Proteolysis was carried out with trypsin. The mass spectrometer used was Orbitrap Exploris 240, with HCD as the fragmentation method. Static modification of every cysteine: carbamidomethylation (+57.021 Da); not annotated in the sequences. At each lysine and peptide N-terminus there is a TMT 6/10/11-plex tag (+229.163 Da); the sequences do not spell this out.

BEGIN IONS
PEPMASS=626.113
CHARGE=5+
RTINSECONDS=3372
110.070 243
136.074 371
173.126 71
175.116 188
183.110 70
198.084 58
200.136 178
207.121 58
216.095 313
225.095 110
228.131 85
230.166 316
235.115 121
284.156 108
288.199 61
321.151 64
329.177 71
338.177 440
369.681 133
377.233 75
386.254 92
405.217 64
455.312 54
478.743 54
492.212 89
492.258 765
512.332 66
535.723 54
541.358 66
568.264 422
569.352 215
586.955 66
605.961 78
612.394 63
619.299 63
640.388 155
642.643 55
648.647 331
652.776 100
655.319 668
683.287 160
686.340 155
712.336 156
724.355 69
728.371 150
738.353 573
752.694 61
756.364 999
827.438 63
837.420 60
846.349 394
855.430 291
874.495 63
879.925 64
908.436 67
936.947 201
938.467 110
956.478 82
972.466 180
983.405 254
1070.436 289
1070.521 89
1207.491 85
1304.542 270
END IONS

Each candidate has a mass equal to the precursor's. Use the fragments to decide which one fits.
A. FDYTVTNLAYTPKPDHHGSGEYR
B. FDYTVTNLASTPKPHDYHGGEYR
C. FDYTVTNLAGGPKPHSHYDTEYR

Pick C, FDYTVTNLAGGPKPHSHYDTEYR.

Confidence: 0.99
Labelled peaks:
756.364  b4
492.258  b2
655.319  b3
738.353  b4-H2O
338.177  y2
568.264  y4
846.349  y6
136.074  immonium Y
648.647  y15 3+
230.166  tag ion
216.095  int(TN)
855.430  b5
1070.436  y8
1304.542  y10
983.405  y7
110.070  immonium H
569.352  int(GGPK)
936.947  y14 2+
175.116  y1
972.466  y15 2+
200.136  int(NL-CO)
683.287  y5
686.340  y16 3+
728.371  a4
235.115  int(PH)
938.467  b6-H2O
225.095  int(HS)
652.776  y10 2+
1070.521  b7
228.131  int(NL)
1207.491  y9
956.478  b6
605.961  y13 3+
377.233  b1
329.177  int(TNL)
724.355  y17 3+
908.436  y13 2+
512.332  int(GPK)
586.955  y12 3+
321.151  y2-NH3
879.925  y12 2+
827.438  a5
837.420  b5-H2O
198.084  int(TN-H2O)
207.121  int(PH-CO)
455.312  int(PK)
535.723  y8 2+